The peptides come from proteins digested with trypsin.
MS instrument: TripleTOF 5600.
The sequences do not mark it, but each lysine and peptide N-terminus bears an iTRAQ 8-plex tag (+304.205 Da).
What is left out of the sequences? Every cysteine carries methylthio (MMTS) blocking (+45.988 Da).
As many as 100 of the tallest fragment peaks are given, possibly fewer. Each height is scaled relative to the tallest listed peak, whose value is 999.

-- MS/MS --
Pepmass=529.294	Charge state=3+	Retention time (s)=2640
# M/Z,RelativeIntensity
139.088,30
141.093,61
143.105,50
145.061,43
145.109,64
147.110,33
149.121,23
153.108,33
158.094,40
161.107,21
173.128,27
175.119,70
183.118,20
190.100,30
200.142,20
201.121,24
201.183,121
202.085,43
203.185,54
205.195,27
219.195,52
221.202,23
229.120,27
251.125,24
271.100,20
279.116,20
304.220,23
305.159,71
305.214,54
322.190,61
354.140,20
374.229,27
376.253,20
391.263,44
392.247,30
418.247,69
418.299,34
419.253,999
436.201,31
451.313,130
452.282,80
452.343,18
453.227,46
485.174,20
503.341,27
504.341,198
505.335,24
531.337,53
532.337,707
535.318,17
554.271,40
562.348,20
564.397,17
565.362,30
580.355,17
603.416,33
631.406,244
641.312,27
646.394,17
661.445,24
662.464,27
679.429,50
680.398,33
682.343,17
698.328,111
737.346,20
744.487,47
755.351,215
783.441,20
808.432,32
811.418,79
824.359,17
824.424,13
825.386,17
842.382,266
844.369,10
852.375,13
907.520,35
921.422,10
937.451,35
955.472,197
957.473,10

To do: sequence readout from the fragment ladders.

Since the precursor at m/z 529.294 has charge 3+, its neutral mass is 1584.860 Da.

y series, reading in from the C-terminus, initial value water plus a proton (19.018):
y1 175.119: +156.101 = R
y2 322.190: +147.071 = F
y3 453.227: +131.037 = M
y4 554.271: +101.044 = T
y5 641.312: +87.041 = S
y6 698.328: +57.016 = G
y7 755.351: +57.023 = G
y8 842.382: +87.031 = S
y9 955.472: +113.090 = L/I
Delta (MH+ - last y): 630.40 = an unresolved gap

b ions, from the N-terminus, starting at a proton (1.007):
b1 419.253: +418.246 = N with the terminal +304.21
b2 532.337: +113.084 = L/I
b3 631.406: +99.069 = V
b4 744.487: +113.081 = L/I

Record: peptide NIVLSGGSTMFR, matched; mass 1584.860 Da, calculated. These steps cannot tell L from I.

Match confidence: firm, 99%
Peak identities:
145.061 → SG internal
158.094 → y1-NH3
173.128 → LS-CO internal
175.119 → y1
201.121 → LS internal
279.116 → MF internal
305.159 → y2-NH3
305.214 → intact tag
322.190 → y2
391.263 → a1
419.253 → b1
436.201 → y3-NH3
453.227 → y3
504.341 → a2
532.337 → b2
554.271 → y4
603.416 → a3
631.406 → b3
641.312 → y5
698.328 → y6
737.346 → y7-H2O
744.487 → b4
755.351 → y7
824.359 → y8-H2O
842.382 → y8
937.451 → y9-H2O
955.472 → y9